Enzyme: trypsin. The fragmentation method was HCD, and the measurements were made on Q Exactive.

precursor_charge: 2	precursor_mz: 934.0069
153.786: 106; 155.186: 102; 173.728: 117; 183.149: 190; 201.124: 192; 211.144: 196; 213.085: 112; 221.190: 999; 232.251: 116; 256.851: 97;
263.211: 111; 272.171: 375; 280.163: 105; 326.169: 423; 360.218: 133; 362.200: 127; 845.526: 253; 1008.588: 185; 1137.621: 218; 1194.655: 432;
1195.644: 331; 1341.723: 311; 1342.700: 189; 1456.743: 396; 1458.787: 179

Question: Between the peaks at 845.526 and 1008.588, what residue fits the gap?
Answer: For a gap of 163.062, the match is tyrosine (Y), with residue mass 163.063.

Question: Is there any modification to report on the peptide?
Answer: No, none to report.

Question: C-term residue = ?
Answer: Arginine, R.

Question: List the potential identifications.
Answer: ISPLDFGEYAYLLIPR [99%]

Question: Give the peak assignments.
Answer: 183.149 int PL-28, 201.124 b2, 211.144 int PL, 272.171 y2, 280.163 b3-18, 326.169 int PLD, 845.526 y7, 1008.588 y8, 1194.655 y10, 1341.723 y11, 1456.743 y12